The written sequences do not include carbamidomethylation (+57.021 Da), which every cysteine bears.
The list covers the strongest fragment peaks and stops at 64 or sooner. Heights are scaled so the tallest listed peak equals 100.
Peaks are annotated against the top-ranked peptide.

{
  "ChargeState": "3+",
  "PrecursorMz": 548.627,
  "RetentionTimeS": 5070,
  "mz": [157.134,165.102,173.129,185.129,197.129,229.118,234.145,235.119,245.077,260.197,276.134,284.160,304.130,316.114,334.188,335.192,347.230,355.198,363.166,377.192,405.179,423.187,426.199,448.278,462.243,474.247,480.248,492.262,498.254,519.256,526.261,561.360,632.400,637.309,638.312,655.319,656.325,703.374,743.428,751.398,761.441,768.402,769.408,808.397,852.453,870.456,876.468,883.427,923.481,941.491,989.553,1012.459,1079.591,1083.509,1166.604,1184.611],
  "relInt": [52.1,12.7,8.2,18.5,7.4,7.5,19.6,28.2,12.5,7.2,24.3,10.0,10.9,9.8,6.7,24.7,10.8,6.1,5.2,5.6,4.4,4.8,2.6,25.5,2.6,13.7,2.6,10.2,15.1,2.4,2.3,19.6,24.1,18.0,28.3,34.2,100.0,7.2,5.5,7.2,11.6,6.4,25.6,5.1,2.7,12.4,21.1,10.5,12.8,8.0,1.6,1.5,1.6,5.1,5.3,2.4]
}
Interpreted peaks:
234.15,y2
335.19,y3
498.25,y4
656.33,y6
769.41,y7
870.46,y8
941.49,y9
1184.61,y12
185.13,b2
703.37,b7
480.25,y4-H2O
638.31,y6-H2O
751.40,y7-H2O
852.45,y8-H2O
923.48,y9-H2O
462.24,y9-H2O++
1166.60,y12-H2O
157.13,a2
276.13,int. FQ
363.17,int. FQS
423.19,int. GTYT
ID: AIFQSGVATLGTYTSK - firm
Modifications: none; Calculated monoisotopic mass: 1642.8566 Da; Matched intensity: 51%; Cleavages seen: 9 of 15; Order taken from the database: A1-I2, F3-Q4, S5-V7, G11-T12, S15-K16
Probable second peptide in the scan: PHVGTYLDEAITSIK/3 at m/z 548.63, with b2 235.12, y2 260.20, b3 334.19, y3 347.23, y4 448.28, y5 561.36, y6 632.40, b6 655.32, y7 761.44, b7 768.40, y8 876.47, b8 883.43, y9 989.55, b10 1083.51

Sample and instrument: Species sampled: Salmo salar. Plasma diluted to 40 µg protein, in-solution trypsin digestion, ZipTip C18 cleanup; nanoLC on 50 cm Acclaim PepMap C18 coupled to Q Exactive, DDA top-10 HCD, label-free MS1 quantification with MaxQuant. Sample details: material: blood plasma. Digestion was done with trypsin. Instrument: Q Exactive.